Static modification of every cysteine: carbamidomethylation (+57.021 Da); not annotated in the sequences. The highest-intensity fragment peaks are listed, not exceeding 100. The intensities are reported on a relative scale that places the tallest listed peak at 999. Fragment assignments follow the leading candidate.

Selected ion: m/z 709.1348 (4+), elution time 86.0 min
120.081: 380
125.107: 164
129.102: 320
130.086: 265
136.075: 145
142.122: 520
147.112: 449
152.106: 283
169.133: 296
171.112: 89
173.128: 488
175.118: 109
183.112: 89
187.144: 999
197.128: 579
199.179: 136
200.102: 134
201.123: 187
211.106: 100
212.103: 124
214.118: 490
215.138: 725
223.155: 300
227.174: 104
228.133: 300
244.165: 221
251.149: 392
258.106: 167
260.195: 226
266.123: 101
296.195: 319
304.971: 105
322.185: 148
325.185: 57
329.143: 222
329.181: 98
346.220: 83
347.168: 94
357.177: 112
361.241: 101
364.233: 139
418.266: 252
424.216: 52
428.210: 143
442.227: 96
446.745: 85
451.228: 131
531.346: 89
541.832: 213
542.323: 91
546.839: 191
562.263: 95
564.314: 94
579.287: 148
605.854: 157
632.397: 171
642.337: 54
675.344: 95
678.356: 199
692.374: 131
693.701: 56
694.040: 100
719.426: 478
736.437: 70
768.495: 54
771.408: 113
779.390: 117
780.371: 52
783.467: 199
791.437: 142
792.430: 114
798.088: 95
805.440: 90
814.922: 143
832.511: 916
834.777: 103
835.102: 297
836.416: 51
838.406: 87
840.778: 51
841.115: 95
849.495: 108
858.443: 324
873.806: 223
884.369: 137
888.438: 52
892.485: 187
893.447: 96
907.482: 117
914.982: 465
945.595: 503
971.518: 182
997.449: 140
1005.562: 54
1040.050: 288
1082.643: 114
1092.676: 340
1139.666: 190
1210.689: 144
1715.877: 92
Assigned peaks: 147.112 [y1]; 260.195 [y2]; 361.241 [y3]; 418.266 [y4]; 531.346 [y5]; 632.397 [y6]; 719.426 [y7]; 832.511 [y8]; 945.595 [y9]; 1082.643 [y10]; 541.832 [y10^2+]; 1139.666 [y11]; 1210.689 [y12]; 605.854 [y12^2+]; 771.408 [y15^2+]; 814.922 [y16^2+]; 1715.877 [y17]; 858.443 [y17^2+]; 914.982 [y18^2+]; 971.518 [y19^2+]; 1040.050 [y20^2+]; 693.701 [y20^3+]; 798.088 [y23^3+]; 840.778 [y24^3+]; 873.806 [y25^3+]; 907.482 [y26^3+]; 215.138 [b2]; 642.337 [b6]; 892.485 [b8]; 446.745 [b8^2+]; 1005.562 [b9]; 129.102 [y1-H2O]; 130.086 [y1-NH3]; 201.123 [y4-NH3^2+]; 197.128 [b2-H2O]; 296.195 [b3-H2O]; 187.144 [a2]; 171.112 [int. LG]; 199.179 [int. IL-CO]; 223.155 [int. IH-CO]; 227.174 [int. IL]; 228.133 [int. VQ]; 251.149 [int. IH]; 258.106 [int. QE]; 266.123 [int. AGH]; 322.185 [int. AIH]; 329.143 [int. QEA]; 329.181 [int. TVQ]; 357.177 [int. VQE]; 364.233 [int. IHI]; 428.210 [int. VQEA]; 442.227 [int. QEAI]; 451.228 [int. EAIH]; 694.040 [y20^3+ M+1]; 841.115 [y24^3+ M+1]
Sequence: LTVQEAIHILSSSEDAGHILSTLGTLK, secure, 99%
Mods: none | Calculated mass: 2832.5233 Da | Matched intensity: 64% | From protein: Telomere length regulation protein TEL2 homolog (Telo2, Q9DC40) | Protein's organism: Mus musculus | Measured neutral mass: 2832.510 Da

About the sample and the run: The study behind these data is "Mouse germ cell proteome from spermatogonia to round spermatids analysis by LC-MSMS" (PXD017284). Organism: Mus musculus. Conditions of this sample: material: male germ cells; fraction: fraction 5. The sample was digested using trypsin. The measurements used Q Exactive HF as the mass spectrometer and HCD for fragmentation.